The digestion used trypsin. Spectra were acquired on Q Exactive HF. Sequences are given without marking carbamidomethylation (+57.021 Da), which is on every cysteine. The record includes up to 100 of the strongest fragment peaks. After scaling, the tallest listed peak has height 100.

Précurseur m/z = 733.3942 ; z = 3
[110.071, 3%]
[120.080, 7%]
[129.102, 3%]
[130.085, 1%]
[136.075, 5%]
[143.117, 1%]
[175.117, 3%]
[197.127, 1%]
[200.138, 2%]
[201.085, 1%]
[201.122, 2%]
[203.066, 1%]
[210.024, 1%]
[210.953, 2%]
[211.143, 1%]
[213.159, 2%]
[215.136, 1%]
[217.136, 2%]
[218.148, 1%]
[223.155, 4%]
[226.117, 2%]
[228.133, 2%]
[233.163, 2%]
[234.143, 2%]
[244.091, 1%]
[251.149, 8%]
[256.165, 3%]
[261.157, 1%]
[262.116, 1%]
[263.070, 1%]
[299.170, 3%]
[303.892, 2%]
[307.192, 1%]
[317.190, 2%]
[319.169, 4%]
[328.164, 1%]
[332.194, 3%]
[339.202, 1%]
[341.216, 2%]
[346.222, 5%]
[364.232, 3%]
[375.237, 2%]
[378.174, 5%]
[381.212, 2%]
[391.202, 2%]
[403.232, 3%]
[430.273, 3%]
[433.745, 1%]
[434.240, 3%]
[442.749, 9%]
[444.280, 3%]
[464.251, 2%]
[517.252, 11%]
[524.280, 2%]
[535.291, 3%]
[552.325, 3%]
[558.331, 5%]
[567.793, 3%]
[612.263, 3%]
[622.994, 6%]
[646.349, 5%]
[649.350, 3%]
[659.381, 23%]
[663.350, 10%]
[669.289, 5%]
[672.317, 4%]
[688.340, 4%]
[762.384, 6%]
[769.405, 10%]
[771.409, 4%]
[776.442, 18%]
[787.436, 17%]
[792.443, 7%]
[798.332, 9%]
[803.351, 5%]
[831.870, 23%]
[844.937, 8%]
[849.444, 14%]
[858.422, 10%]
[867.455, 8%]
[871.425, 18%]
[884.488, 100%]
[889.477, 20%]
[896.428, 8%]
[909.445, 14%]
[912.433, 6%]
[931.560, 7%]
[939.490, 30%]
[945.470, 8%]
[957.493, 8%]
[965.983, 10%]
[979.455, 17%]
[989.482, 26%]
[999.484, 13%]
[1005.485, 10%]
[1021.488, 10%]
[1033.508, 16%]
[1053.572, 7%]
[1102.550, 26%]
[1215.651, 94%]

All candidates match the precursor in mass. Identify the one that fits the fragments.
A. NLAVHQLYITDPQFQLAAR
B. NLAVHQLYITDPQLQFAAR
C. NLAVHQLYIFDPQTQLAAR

The answer is NLAVHQLYIFDPQTQLAAR, option C.

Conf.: 99%
Peak labels: y1 (175.117), y3 (317.190), y4 (430.273), y5 (558.331), y6 (659.381), y7 (787.436), y8 (884.488), y8 2+ (442.749), b2 (228.133), b3 (299.170), b5 (535.291), b6 (663.350), b7 (776.442), b8 (939.490), y8-NH3 (867.455), y8-H2O 2+ (433.745), y8-NH3 2+ (434.240), b4-NH3 (381.212), a2 (200.138), int LAA (256.165), imm. H (110.071), imm. F (120.080), imm. Y (136.075)